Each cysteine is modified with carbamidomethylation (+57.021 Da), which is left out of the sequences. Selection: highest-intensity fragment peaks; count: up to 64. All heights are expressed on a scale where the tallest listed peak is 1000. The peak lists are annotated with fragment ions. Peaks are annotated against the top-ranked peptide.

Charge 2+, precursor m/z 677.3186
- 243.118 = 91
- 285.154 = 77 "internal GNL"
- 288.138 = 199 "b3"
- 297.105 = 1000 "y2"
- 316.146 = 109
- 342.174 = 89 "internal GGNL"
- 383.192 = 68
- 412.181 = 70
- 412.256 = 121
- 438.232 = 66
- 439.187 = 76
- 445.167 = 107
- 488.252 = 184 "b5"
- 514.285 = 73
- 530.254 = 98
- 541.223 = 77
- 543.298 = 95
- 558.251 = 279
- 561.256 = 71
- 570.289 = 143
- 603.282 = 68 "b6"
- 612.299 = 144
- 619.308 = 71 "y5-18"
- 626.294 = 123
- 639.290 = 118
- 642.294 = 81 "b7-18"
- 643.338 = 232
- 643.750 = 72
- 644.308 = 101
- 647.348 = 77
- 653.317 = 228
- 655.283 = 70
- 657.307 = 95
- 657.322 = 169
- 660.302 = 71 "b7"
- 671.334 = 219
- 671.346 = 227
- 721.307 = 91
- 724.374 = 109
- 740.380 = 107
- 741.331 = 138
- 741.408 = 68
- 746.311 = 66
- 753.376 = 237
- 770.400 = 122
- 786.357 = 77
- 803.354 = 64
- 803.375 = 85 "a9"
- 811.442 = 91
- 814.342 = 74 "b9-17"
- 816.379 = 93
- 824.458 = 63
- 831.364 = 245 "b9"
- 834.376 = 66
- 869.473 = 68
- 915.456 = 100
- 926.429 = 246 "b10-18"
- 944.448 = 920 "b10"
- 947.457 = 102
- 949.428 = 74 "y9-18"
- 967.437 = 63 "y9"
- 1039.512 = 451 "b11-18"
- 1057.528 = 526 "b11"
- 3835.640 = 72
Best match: GMVVTDGGNLIYD
Probability correct: 99%
Chemical formula: C58H92N14O21S
Calculated mass: 1352.6282 Da
Explained intensity: 47%
Measured neutral mass: 1352.623 Da
Cleavage: one end was not made by the enzyme

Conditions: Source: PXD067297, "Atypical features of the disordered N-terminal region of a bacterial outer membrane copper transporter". The sample material stems from Caulobacter vibrioides NA1000. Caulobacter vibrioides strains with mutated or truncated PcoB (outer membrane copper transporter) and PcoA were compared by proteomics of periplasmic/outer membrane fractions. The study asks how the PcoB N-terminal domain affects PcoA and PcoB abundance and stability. Sample details: strain: NA1000; medium: PYE. Proteins were digested with trypsin. Spectra were acquired on timsTOF Pro.